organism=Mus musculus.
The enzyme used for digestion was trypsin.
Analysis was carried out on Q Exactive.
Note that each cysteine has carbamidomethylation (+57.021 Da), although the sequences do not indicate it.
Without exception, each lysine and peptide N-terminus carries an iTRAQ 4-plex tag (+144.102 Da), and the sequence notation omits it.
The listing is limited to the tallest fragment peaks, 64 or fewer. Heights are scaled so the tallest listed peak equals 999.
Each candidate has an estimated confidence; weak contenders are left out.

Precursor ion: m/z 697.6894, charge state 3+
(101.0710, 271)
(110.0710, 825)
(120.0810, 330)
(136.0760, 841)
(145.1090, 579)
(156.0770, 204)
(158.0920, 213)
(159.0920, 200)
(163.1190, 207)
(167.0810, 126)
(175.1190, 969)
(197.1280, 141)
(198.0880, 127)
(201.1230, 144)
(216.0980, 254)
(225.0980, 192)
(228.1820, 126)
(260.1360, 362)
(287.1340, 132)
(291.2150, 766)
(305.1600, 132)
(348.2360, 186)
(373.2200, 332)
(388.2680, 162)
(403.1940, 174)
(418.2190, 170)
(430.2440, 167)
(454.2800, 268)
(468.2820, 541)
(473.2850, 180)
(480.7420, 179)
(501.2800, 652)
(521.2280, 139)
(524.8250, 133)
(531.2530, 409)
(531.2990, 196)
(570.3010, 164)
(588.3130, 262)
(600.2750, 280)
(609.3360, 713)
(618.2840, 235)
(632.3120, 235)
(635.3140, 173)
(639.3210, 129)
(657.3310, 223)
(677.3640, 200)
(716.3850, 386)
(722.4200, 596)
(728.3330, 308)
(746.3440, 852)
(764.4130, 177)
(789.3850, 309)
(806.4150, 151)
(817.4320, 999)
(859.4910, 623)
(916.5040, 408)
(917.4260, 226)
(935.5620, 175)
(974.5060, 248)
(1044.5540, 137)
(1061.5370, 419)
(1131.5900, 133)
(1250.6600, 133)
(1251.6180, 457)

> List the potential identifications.
DLQSSNQLSDHISSLFR
Estimated probability: 0.85

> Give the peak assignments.
175.12 -> y1; 609.34 -> y5; 722.42 -> y6; 430.24 -> y7++; 974.51 -> y8; 1061.54 -> y9; 260.14 -> b1; 373.22 -> b2; 501.28 -> b3; 588.31 -> b4; 789.39 -> b6; 158.09 -> y1-NH3; 305.16 -> y2-NH3; 570.30 -> b4-H2O; 657.33 -> b5-H2O; 473.29 -> a3; 101.07 -> immonium Q; 110.07 -> immonium H; 120.08 -> immonium F; 145.11 -> cleaved tag

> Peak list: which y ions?
y1, y5, y6, y7, y8 and y9.

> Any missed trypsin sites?
The peptide contains none.